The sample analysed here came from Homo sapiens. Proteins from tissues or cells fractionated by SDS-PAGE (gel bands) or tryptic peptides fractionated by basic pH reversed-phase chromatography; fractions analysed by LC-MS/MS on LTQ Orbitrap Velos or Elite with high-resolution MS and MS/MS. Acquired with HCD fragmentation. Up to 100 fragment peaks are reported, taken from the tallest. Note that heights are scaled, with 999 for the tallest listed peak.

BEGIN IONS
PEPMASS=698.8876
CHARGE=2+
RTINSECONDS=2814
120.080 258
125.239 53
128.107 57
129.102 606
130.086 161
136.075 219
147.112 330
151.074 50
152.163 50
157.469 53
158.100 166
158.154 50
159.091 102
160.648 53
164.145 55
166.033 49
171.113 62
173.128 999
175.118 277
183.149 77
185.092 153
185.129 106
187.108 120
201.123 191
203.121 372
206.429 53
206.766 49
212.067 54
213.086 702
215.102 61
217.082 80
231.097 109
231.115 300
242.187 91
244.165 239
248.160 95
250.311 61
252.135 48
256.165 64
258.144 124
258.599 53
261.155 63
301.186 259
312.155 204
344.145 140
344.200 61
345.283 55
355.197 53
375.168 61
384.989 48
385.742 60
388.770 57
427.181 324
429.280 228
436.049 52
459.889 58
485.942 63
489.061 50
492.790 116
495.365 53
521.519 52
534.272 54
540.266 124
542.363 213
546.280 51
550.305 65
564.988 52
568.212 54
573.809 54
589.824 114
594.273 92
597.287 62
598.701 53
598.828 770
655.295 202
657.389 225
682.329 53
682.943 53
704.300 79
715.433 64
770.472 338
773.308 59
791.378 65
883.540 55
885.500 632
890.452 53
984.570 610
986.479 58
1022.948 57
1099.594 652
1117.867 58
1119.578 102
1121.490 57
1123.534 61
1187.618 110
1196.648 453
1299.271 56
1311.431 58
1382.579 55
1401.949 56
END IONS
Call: SLPDVDLDLKGPK - low, 50%; alternatively SIPDVDLDLKGPK - low, 50%
Precursor neutral mass: 1395.761 Da
Fragment annotation (top candidate): 129.102 y1-H2O | 130.086 y1-NH3 | 147.112 y1 | 173.128 a2 | 185.092 PD-CO internal | 187.108 DV-CO internal | 201.123 b2 | 213.086 PD internal | 215.102 DV internal | 242.187 LK internal | 244.165 y2 | 301.186 y3 | 312.155 PDV internal | 344.145 DLD internal | 385.742 y7²⁺ | 427.181 PDVD internal | 429.280 y4 | 492.790 y9²⁺ | 540.266 PDVDL internal | 542.363 y5 | 550.305 y10²⁺ | 589.824 y11-H2O²⁺ | 598.828 y11²⁺ | 655.295 PDVDLD internal | 657.389 y6 | 770.472 y7 | 885.500 y8 | 984.570 y9 | 1099.594 y10 | 1196.648 y11